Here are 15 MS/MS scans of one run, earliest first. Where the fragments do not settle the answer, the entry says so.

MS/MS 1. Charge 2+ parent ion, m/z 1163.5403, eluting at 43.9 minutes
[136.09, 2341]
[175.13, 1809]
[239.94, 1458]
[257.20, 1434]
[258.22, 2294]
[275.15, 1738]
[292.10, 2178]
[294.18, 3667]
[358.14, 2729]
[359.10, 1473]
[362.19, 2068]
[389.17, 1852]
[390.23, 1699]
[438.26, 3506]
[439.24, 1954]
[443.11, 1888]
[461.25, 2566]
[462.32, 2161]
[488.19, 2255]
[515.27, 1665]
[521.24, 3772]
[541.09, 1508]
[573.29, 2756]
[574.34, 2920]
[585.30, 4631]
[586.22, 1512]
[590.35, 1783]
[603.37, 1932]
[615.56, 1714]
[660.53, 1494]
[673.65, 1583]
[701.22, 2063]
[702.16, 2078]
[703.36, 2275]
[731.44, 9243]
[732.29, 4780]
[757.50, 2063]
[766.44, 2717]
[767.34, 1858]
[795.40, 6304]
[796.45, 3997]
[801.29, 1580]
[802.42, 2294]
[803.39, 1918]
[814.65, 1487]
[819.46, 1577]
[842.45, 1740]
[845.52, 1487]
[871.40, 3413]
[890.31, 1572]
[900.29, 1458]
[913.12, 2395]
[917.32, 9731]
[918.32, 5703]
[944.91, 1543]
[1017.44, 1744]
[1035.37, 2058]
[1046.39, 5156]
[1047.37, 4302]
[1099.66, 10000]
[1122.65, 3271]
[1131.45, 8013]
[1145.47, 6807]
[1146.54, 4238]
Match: RHGHNEADEPSATQPLM[Oxidation]YQK with an M+1 precursor [likely] or RHGHN[Deamidated]EADEPSATQPLM[Oxidation]YQK [long shot]
A deamidated peptide is hard to tell from a heavier isotope of the unmodified one.
Assigned peaks under the best match: b8+ (917.32), b6+ (731.44), y6+ (795.40), b8+ isotope (918.32), b9+ (1046.39), b6+ isotope (732.29), y4+ (585.30), b9+ isotope (1047.37), y6+ isotope (796.45), b2+ (294.18), y3+ (438.26), a5+ (574.34), imm Y (136.09), b7+ (802.42), a6+ (703.36), b4+ (488.19), y2+ (275.15), y4+ isotope (586.22), b8-NH3+ (900.29), y2-H2O+ (257.20)

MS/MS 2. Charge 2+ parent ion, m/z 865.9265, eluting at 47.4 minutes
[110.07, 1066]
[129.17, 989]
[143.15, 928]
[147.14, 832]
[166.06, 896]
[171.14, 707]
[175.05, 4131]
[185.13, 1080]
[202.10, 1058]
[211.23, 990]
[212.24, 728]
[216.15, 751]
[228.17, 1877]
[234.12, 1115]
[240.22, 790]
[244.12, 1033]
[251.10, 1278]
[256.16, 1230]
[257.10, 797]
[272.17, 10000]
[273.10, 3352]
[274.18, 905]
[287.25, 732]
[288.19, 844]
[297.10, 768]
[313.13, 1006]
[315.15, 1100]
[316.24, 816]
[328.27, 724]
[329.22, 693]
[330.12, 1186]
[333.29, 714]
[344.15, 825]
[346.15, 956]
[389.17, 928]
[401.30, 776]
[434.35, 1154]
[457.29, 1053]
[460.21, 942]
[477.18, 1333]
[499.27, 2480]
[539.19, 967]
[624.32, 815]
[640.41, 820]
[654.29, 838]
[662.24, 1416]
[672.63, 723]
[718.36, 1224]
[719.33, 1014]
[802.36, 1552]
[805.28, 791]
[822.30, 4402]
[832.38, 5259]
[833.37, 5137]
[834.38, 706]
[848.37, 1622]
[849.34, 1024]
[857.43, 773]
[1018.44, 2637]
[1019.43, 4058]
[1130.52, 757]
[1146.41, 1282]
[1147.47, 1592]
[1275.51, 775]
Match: AALNSQQGEPW[Dioxidation]QTIR [very likely]
Precursor error: +0.0 ppm; Intensity explained: 25%; Bonds covered: 9 of 14; Order not fixed by the main ion series: N4-S5, G8-E9, P10-Q12
Assigned peaks: y6+ (832.38), y1+ (175.05), y8+ (1018.44), y4-H2O+ (499.27), a3+ (228.17), y9+ (1146.41), b3+ (256.16), y5-NH3+ (718.36), b5+ (457.29), b2+ (143.15), y3+ (389.17), y2+ (288.19)

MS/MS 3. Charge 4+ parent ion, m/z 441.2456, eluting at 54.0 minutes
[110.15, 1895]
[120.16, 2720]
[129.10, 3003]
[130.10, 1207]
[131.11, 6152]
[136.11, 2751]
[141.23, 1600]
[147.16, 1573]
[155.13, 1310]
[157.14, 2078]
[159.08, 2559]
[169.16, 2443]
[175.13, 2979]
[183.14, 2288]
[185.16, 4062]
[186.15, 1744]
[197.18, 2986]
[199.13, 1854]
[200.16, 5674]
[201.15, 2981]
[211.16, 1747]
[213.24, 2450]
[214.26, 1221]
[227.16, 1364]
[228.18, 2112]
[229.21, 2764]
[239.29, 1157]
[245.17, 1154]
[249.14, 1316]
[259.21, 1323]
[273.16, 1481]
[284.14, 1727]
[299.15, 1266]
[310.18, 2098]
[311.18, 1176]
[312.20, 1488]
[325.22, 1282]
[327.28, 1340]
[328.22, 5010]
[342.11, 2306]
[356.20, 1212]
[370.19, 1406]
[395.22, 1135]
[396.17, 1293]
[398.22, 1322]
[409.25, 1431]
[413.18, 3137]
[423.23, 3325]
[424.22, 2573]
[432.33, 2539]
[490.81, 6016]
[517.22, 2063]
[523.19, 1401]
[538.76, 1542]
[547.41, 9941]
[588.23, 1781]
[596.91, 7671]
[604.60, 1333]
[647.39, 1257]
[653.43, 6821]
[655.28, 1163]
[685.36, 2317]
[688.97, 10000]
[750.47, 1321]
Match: SANIALVLYK[Carbamidomethyl]DGERR [likely]
Assigned peaks: y11++ (688.97), y8++ (547.41), y9++ (596.91), y10++ (653.43), a2+ (131.11), y7++ (490.81), y1+ (175.13), imm Y (136.11), b2+ (159.08), y4+ (517.22), b3+ (273.16), a3+ (245.17)

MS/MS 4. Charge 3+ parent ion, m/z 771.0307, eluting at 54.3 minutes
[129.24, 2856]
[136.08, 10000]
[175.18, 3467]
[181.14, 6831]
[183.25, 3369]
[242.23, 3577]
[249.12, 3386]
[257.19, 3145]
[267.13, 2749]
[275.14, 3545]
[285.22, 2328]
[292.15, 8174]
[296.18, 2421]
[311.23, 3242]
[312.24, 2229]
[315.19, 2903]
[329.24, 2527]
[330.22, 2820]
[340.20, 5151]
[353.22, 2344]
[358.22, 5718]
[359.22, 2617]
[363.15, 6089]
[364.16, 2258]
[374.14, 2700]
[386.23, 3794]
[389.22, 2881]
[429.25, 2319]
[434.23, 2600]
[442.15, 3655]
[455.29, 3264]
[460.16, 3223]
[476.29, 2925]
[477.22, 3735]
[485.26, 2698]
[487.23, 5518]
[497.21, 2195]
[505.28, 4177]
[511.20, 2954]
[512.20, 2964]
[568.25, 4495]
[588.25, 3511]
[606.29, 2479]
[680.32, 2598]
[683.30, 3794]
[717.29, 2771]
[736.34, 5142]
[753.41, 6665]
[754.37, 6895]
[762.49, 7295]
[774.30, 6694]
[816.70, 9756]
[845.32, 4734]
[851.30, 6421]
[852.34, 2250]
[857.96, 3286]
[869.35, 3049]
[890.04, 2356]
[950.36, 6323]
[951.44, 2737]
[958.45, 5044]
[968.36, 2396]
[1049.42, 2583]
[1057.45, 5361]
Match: YQAAVM[Oxidation]PLEDGAVVDAN[Ammonia-loss]GHAQR [likely]
Assigned peaks: imm Y (136.08), y16++ (816.70), b2+ (292.15), y8+ (851.30), y9+ (950.36), b3+ (363.15), y7+ (736.34), y5+ (568.25), y1+ (175.18), y15+++ (512.20), y4+ (511.20), b7++ (389.22), b5++ (267.13), y9+ isotope (951.44), y3+ (374.14), b4+ (434.23), b6+ (680.32), y10+ (1049.42), y17++ (890.04), y8+ isotope (852.34)

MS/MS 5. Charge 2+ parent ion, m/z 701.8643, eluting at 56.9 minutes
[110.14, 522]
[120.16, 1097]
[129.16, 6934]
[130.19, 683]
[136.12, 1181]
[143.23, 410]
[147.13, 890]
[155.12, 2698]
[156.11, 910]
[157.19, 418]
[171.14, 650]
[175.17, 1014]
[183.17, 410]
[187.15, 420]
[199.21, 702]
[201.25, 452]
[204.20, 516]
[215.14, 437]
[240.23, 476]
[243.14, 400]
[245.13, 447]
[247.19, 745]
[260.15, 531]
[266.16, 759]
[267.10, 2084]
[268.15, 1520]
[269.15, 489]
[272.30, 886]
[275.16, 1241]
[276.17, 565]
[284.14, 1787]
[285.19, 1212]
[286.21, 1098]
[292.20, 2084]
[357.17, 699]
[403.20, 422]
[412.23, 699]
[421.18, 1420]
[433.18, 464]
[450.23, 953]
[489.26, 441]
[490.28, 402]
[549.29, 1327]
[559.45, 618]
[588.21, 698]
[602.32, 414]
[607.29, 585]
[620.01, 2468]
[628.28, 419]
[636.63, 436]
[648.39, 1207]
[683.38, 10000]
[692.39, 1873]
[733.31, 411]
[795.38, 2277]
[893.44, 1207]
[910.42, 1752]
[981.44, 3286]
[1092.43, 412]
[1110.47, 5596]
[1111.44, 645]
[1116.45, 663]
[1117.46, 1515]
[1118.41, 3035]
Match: YKEADFVVFQR with an M+1 precursor [near certain]
Intensity explained: 38%; Bonds covered: 9 of 10; Organism: Salmonella phage; Order not fixed by the main ion series: F9-Q10
Assigned peaks: y9+ (1110.47), y8+ (981.44), y10++ (620.01), y6+ (795.38), b2+ (292.20), prec-H2O++ (692.39), y7+ (910.42), b3+ (421.18), y4+ (549.29), b2-NH3+ (275.16), y5+ (648.39), y7-NH3+ (893.44), imm F (120.16), y1+ (175.17), y3+ (450.23), y9+ isotope (1111.44), b5+ (607.29), y3-NH3+ (433.18), b3-H2O+ (403.20), y9-H2O+ (1092.43)

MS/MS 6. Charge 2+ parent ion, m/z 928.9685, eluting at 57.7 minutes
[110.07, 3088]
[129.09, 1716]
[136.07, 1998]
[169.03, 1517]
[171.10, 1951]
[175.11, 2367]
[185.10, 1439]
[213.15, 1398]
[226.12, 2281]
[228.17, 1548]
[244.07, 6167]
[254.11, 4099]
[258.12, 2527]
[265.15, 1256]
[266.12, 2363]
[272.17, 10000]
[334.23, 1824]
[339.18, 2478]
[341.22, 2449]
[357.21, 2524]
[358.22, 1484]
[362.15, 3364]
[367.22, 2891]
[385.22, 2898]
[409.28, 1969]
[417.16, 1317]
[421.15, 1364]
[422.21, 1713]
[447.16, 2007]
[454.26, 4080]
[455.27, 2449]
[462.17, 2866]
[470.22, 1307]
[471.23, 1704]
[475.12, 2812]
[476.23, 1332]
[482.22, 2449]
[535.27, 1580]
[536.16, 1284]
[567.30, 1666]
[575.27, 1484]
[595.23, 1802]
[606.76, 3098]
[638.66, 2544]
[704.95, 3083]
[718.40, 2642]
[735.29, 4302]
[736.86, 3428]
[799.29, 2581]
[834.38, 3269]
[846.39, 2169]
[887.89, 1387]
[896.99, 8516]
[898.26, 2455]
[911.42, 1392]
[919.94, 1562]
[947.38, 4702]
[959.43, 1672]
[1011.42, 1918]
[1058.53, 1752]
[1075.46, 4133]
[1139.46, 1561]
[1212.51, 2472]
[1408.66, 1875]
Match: [Delta:H(2)C(2)]-SGTLPVHQIVGM[Oxidation]GEAYR [very likely]
Precursor error: -1.4 ppm; Intensity explained: 43%; Bonds covered: 11 of 16; Order not fixed by the main ion series: S1-G2, V6-H7, G11-M12, G13-E14, A15-Y16
Assigned peaks: b3+ (272.17), a3+ (244.07), b3-H2O+ (254.11), a5+ (454.26), y13++ (736.86), imm H (110.07), b4+ (385.22), b4-H2O+ (367.22), b7+ (718.40), y7+ (799.29), a4+ (357.21), y8+ (898.26), b5+ (482.22), y1+ (175.11), b8+ (846.39), imm Y (136.07), y3+ (409.28), b2+ (171.10), y9+ (1011.42), y5+ (595.23), b10+ (1058.53), b9+ (959.43), prec-H2O++ (919.94), y10+ (1139.46)

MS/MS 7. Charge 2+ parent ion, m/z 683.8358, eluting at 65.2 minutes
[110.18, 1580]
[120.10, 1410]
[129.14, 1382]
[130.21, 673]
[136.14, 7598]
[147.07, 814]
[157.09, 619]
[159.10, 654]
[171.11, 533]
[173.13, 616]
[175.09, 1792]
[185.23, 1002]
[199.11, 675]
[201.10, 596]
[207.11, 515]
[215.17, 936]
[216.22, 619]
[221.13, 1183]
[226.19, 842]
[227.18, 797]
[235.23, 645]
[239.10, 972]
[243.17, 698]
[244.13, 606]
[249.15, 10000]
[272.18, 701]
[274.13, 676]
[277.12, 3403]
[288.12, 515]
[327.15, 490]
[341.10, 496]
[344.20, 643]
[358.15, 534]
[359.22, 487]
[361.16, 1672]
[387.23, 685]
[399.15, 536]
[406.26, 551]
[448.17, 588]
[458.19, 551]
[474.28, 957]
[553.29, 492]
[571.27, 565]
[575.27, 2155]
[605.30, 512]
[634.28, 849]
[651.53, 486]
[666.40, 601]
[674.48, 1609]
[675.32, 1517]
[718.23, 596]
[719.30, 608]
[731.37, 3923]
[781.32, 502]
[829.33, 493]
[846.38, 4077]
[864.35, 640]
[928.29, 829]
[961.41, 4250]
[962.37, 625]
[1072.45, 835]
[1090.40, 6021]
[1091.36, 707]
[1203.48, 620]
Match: YLEDN[Deamidated]GVTIWR [near certain]
Precursor error: +0.4 ppm; Intensity explained: 54%; Bonds covered: 10 of 10; Organism: Salmonella phage; Order not fixed by the main ion series: none
Assigned peaks: a2+ (249.15), y9+ (1090.40), y8+ (961.41), y7+ (846.38), y6+ (731.37), b2+ (277.12), y4+ (575.27), y1+ (175.09), y2+ (361.16), y5+ (674.48), y3+ (474.28), y9-H2O+ (1072.45), y9+ isotope (1091.36), imm W (159.10), y2-NH3+ (344.20), y8+ isotope (962.37), y10+ (1203.48), y1-H2O+ (157.09), b3+ (406.26), y7-NH3+ (829.33)

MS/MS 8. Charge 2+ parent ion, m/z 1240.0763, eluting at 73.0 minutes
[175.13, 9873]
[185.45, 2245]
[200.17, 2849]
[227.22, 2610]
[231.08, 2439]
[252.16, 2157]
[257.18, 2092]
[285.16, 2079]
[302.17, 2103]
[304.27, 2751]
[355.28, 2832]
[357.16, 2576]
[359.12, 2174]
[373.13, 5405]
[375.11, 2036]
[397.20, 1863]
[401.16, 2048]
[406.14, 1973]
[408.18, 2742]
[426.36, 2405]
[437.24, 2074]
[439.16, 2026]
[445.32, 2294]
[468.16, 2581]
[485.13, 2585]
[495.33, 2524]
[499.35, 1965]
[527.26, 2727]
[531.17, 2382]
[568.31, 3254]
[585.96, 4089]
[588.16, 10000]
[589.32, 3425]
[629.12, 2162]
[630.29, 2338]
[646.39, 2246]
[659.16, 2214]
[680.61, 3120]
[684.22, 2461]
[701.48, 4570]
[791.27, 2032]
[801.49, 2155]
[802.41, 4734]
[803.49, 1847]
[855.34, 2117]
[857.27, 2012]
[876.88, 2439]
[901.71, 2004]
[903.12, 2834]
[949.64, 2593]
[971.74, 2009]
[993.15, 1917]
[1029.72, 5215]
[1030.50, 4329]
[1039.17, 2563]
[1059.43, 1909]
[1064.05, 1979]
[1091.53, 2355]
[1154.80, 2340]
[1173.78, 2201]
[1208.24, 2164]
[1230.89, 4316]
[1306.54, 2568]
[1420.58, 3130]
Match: LC[Carbamidomethyl]EGSC[Carbamidomethyl]TLHDEFGAVTIGNIER with an M+1 precursor [near certain]
Intensity explained: 31%; Bonds covered: 9 of 21; Order not fixed by the main ion series: L1-H9, D10-F12, G13-A14, N19-I20
Assigned peaks: y5+ (588.16), y1+ (175.13), y10+ (1029.72), y7+ (802.41), y6+ (701.48), prec-H2O++ (1230.89), y5+ isotope (589.32), y13+ (1420.58), y2+ (304.27), y4+ (531.17), a3+ (375.11), y8+ (901.71), y7+ isotope (803.49)

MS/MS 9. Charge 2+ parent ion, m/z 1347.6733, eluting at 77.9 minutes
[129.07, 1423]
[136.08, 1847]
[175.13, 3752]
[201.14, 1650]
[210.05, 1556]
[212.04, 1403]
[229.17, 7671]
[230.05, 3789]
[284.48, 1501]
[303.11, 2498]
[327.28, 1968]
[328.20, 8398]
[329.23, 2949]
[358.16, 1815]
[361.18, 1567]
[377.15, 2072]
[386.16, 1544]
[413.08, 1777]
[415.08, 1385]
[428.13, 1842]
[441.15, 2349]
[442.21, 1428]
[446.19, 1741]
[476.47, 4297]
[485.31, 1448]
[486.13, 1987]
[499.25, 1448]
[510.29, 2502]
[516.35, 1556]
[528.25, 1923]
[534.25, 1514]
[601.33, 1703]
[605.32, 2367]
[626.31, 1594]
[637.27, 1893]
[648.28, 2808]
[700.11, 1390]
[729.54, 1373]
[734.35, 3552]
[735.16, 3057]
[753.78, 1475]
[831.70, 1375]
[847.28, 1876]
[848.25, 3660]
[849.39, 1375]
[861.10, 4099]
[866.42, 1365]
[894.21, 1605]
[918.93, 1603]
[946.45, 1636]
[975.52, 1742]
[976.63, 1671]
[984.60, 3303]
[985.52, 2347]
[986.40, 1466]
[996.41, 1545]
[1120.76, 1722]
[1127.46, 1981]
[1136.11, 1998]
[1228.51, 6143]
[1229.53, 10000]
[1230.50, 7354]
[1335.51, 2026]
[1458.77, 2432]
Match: VEVLSSGADDYVTKPFHIEEVMAR with an M+2 precursor [near certain]
Intensity explained: 37%; Bonds covered: 14 of 23; Order not fixed by the main ion series: V1-E2, S6-A8, D9-V12, T13-K14, P15-F16, M22-A23
Assigned peaks: b3+ (328.20), b2+ (229.17), y10+ (1228.51), y4+ (476.47), y1+ (175.13), y6+ (734.35), y8+ (984.60), b5-H2O+ (510.29), y5+ (605.32), b4+ (441.15), y8+ isotope (985.52), y3+ (377.15), b5+ (528.25), y7+ (847.28), imm Y (136.08), y16++ (975.52), a2+ (201.14), y12++ (729.54)

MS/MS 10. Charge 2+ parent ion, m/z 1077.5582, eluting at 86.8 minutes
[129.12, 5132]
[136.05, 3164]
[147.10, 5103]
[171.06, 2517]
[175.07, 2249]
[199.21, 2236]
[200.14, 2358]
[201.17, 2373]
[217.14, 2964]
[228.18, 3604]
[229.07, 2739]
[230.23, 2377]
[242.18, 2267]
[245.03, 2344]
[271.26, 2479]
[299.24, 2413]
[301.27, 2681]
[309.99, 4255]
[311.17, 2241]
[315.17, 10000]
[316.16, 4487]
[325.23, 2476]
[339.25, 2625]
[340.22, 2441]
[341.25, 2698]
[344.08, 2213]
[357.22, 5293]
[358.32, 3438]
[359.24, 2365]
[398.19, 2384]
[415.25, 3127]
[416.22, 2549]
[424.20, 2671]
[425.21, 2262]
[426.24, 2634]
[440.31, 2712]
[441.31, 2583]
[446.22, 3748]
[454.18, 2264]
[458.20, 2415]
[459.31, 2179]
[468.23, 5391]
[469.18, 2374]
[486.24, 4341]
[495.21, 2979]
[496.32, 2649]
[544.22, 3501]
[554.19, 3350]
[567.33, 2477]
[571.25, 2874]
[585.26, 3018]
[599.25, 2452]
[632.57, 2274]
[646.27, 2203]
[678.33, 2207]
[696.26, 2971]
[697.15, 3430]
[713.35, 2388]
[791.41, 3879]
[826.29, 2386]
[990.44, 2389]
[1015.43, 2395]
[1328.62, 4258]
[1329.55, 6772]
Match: AGLN[Deamidated]EINLPELQAGSSIMPAK [near certain]
Precursor error: -0.9 ppm; Intensity explained: 36%; Bonds covered: 11 of 20; Order not fixed by the main ion series: A1-L3, P9-L11, Q12-S15, S16-I17, P19-A20
Assigned peaks: y3+ (315.17), b5-H2O+ (468.23), b4+ (357.22), b2+ or y1-H2O+ (129.12), y1+ (147.10), b5+ (486.24), y13+ (1328.62), y4+ (446.22), y10++ (495.21), b7-NH3+ (696.26), a6+ (571.25), b4-H2O+ (339.25), b6+ (599.25), a5+ (458.20), b7+ (713.35), y2-NH3+ (201.17), y2-H2O+ (200.14), b3+ (242.18), y6+ (646.27)

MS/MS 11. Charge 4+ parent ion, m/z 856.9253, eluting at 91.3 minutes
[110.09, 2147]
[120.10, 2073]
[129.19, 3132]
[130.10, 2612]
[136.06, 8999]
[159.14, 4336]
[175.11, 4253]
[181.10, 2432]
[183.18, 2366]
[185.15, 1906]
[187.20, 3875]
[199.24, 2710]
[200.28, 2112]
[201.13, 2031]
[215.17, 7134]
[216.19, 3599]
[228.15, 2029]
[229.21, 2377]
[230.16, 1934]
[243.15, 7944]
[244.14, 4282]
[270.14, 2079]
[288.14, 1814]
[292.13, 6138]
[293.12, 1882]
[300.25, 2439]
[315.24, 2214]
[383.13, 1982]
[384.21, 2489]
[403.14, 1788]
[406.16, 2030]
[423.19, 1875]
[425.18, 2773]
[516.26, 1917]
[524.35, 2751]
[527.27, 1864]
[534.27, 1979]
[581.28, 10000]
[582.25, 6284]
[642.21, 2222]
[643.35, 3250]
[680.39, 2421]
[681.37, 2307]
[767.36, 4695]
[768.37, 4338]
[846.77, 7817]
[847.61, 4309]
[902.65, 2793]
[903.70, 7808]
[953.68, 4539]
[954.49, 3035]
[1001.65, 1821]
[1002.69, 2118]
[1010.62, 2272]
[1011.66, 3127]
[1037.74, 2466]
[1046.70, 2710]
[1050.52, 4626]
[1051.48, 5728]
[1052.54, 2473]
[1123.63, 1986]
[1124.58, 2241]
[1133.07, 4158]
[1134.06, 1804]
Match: LEYQWTNNIGDANTIGTRPDN[Deamidated]GLLSVGVSYR [toss-up]
Assigned peaks: y5+ (581.28), imm Y (136.06), b2+ (243.15), y16++ (846.77), a2+ (215.17), y7+ (767.36), y10+ (1050.52), y18++ (953.68), imm W (159.14), y1+ (175.11), y3+ (425.18), y4+ (524.35), y7++ (384.21), y6+ (680.39), y19++ (1010.62), b3+ (406.16), b4+ (534.27), b4-H2O+ (516.26)

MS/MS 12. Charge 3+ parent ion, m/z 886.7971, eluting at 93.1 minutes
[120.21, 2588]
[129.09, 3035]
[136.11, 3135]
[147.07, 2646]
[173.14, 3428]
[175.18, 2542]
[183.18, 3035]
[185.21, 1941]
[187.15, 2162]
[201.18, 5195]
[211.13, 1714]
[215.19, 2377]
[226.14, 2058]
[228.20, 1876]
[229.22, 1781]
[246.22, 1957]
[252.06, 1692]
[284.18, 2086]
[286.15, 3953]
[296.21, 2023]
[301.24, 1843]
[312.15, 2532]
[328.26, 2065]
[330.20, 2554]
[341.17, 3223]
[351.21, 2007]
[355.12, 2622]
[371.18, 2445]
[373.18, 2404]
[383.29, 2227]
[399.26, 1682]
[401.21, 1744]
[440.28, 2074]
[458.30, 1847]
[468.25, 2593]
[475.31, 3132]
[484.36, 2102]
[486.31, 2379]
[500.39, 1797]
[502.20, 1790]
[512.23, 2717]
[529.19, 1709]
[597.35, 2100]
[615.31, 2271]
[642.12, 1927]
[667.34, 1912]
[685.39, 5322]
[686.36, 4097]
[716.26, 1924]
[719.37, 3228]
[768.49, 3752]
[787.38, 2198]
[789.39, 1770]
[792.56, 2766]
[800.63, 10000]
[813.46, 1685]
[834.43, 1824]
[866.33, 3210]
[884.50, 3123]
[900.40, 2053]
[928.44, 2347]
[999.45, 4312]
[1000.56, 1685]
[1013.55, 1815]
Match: LSLGDLDTLMPQDM[Oxidation]IN[Deamidated]AKPISAAVK [likely] or LSLGDLDTLM[Oxidation]PQDMIN[Deamidated]AKPISAAVK [long shot]
The fragments leave the site open.
Assigned peaks under the best match: y15++ (800.63), y7+ (685.39), b2+ (201.18), y10+ (999.45), a3+ (286.15), a2+ (173.14), y16++ (866.33), y5+ (475.31), y9+ (884.50), y1-H2O+ (129.09), y1+ (147.07), b5-H2O+ (468.25), b4+ (371.18), b5+ (486.31), b9+ (928.44), a8+ (787.38), b3-H2O+ (296.21), y2+ (246.22), y7-H2O+ (667.34), y10++ (500.39), y8+ (813.46), y10+ isotope (1000.56)

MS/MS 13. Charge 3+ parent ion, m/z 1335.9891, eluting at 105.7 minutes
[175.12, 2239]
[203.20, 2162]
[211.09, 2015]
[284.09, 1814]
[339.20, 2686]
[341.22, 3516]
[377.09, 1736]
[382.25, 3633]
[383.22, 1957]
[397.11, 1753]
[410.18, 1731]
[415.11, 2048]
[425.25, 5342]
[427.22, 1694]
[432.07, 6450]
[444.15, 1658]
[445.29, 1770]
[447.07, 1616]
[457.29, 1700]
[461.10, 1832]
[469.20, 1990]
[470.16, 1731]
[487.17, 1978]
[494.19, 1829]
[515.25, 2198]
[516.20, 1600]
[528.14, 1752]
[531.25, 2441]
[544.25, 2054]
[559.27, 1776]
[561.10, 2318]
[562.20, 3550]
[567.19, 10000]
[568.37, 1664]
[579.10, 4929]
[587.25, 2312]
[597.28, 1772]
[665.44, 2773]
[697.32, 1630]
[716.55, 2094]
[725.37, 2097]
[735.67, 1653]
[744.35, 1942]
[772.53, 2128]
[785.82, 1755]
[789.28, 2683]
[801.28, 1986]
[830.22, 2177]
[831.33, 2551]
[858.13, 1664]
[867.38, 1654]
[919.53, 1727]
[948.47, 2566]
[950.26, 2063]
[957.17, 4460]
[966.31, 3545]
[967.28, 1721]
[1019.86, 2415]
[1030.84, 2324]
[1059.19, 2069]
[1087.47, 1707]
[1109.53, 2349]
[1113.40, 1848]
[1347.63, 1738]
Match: TTNDM[Oxidation]PIVDPNGFDALDLFPLQINPHFTNALPEGHK with an M+1 precursor [very likely]
Intensity explained: 36%; Bonds covered: 13 of 35; Order not fixed by the main ion series: T1-D4, P6-I7, V8-A15, L16-D17, L18-F19, P20-N24, P25-H26, T28-L31, H35-K36
Assigned peaks: y5+ (567.19), b4+ (432.07), b5+ (579.10), y17++ (957.17), y9+ (966.31), y3+ (341.22), b7+ (789.28), b5-H2O+ (561.10), a2+ (175.12), b4-NH3+ (415.11), y21+++ (801.28), y10+ (1113.40), y2+ (284.09), y12+ (1347.63), y4+ (470.16), y9+ isotope (967.28), y19++ (1087.47), y5+ isotope (568.37)

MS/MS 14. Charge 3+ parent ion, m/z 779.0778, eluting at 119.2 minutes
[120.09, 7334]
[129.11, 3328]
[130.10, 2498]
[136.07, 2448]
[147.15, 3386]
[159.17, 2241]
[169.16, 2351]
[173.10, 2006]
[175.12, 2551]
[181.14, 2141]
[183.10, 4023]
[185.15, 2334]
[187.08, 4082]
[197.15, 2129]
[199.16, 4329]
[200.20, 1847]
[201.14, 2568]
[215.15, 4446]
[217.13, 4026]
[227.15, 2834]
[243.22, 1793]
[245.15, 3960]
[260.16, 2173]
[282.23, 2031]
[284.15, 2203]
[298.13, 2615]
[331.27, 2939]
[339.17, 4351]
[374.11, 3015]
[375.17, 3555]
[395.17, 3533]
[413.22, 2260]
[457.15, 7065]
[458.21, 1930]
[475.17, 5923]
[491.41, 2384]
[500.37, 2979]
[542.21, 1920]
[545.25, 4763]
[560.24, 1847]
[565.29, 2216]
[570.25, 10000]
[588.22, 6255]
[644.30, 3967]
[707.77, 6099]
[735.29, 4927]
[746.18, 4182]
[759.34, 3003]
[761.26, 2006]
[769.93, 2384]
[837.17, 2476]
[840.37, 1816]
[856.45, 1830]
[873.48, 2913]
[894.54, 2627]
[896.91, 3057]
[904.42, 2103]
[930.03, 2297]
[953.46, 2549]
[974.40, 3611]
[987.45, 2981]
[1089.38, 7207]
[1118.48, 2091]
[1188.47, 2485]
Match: [Delta:H(2)C(2)]-FAETLFPTITVDTNDVGITVR [very likely]
Precursor error: +0.4 ppm; Intensity explained: 45%; Bonds covered: 14 of 20; Organism: Salmonella phage; Order not fixed by the main ion series: F1-A2, P7-T10, G17-I18, T19-V20
Assigned peaks: b5-H2O+ (570.25), imm F (120.09), y10+ (1089.38), b4-H2O+ (457.15), b5+ (588.22), b4+ (475.17), b6+ (735.29), y5+ (545.25), a2+ (217.13), y6+ (644.30), b2+ (245.15), y9+ (974.40), y3+ (375.17), b3+ (374.11), y7+ (759.34), y8+ (873.48), y1+ (175.12), y11+ (1188.47), b10-H2O++ (565.29), b4-H2O+ isotope (458.21), a5+ (560.24), y8-NH3+ (856.45)

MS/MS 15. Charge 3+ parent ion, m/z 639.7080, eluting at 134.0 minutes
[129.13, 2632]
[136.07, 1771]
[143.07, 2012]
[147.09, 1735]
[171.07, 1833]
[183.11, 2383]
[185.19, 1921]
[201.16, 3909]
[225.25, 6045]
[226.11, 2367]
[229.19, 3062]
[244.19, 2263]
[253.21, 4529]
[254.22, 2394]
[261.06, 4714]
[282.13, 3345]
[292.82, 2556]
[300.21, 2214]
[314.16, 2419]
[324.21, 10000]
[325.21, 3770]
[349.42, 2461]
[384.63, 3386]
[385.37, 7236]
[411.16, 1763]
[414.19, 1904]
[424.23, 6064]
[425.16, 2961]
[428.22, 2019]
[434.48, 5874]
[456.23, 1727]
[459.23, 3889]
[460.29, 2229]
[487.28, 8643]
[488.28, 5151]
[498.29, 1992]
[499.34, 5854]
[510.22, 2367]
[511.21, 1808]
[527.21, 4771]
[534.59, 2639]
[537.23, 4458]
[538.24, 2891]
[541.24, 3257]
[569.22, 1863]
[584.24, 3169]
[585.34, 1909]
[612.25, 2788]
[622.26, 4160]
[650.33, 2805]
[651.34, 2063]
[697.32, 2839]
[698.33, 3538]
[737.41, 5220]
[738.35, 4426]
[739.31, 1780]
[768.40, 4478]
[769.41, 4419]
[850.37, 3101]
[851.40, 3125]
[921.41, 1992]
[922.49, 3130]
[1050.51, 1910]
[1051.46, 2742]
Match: [Delta:H(2)C(2)]-LIAYPIAVEALSLIYNK [very likely]
Precursor error: -0.1 ppm; Intensity explained: 42%; Bonds covered: 15 of 16; Organism: Escherichia coli; Order not fixed by the main ion series: L1-I2
Assigned peaks: b3+ (324.21), b4+ (487.28), y3+ (424.23), a2+ (225.25), b8++ (434.48), y6+ (737.41), y2+ (261.06), b2+ (253.21), b7+ (768.40), y4+ (537.23), b5+ (584.24), y7+ (850.37), b6+ (697.32), y5+ (650.33), b10++ (534.59), y1-H2O+ (129.13), b5++ (292.82), y2-NH3+ or b4++ (244.19), y8+ (921.41), y9+ (1050.51), imm Y (136.07), y1+ (147.09)

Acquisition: Biological source: Salmonella phage SPN3US. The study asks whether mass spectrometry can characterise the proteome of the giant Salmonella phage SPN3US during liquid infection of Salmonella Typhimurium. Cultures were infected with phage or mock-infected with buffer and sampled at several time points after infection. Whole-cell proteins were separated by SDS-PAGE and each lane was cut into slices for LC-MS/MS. The protease used was trypsin. Instrument of acquisition: Orbitrap Fusion Lumos. Fragments were measured at unit resolution, so match them within 0.5 m/z.